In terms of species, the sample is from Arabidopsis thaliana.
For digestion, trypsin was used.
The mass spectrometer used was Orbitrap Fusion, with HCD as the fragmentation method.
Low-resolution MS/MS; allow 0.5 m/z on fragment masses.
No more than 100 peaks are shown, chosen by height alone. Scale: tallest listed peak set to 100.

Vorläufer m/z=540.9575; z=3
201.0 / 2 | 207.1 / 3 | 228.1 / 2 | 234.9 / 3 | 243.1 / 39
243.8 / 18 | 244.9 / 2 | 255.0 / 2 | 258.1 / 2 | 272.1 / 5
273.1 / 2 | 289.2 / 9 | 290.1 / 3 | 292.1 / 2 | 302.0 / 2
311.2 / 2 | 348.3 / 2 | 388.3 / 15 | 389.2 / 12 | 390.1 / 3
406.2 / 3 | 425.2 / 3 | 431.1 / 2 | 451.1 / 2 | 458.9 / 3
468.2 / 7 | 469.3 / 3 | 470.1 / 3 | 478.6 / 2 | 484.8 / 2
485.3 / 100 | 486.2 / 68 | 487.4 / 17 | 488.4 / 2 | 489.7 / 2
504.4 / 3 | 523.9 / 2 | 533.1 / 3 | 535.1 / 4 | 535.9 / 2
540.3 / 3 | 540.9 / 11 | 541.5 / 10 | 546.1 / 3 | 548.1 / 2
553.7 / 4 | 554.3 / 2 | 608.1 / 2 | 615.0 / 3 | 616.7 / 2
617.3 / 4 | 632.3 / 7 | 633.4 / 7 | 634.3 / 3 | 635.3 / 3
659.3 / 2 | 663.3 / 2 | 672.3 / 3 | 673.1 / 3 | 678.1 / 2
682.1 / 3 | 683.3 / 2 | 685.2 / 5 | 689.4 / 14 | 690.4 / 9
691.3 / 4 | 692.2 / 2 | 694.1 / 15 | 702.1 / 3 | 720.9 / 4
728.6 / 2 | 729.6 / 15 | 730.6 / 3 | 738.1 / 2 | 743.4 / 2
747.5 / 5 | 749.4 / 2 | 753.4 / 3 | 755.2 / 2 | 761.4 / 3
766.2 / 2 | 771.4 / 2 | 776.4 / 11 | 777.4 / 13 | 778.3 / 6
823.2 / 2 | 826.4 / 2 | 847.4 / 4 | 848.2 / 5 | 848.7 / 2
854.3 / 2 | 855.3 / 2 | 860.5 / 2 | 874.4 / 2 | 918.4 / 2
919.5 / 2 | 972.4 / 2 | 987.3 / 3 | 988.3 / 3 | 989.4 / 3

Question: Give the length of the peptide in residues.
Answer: 13 residues.

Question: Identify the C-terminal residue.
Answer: The residue is lysine (K).

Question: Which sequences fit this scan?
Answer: YAIRENIEKDIEK, 99%

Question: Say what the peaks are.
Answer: 207.1 a2, 243.8 b4-H2O++ or y4-H2O++, 632.3 y5, 694.1 y11++, 729.6 y12++, 761.4 y6, 860.5 b7

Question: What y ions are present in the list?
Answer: y5, y6, y11 and y12.

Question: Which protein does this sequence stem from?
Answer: Cell division control protein 48 homolog A (CDC48A, P54609), residues 701 to 713; number of other genes with the same peptide: 2.

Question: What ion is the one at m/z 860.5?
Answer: m/z 860.5 is assigned as b7, that is, the first 7 residues (YAIRENI), charge 1+.